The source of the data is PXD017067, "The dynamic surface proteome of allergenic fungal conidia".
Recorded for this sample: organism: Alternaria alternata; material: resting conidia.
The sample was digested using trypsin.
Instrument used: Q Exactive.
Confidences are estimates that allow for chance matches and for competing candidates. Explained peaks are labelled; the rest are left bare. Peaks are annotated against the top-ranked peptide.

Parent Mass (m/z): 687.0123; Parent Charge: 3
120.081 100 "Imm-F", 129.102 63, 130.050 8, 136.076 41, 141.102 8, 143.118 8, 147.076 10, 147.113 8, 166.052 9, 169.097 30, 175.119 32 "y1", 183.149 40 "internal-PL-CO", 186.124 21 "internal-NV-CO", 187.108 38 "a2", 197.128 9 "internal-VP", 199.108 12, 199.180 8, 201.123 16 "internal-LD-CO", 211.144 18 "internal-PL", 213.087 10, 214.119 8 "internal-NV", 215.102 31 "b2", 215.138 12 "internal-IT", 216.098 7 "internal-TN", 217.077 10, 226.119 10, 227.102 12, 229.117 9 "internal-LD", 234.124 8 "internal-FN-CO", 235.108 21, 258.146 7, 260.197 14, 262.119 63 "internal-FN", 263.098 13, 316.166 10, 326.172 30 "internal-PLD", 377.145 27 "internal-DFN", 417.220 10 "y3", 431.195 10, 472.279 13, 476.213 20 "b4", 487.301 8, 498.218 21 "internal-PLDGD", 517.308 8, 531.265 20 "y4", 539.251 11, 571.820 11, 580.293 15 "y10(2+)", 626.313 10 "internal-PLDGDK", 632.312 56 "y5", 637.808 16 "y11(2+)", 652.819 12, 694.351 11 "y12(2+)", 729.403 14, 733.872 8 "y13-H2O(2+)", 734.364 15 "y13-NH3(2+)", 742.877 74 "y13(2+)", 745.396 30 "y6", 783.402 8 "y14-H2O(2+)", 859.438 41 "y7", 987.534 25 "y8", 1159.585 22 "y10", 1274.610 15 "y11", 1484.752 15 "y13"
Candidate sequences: {"VDFNVPLDGDKNITNNQR": 0.99}
Precursor mass error: +1.0 ppm | Matched intensity: 69% | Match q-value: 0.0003 | Source protein: Phosphoglycerate kinase (AA0117_g309, A0A177DQW9) | Location: 23-40 | Precursor neutral mass: 2058.015 Da | Residues the ladder does not order: V1-D2, F3-N4, G9-D10, N16-Q17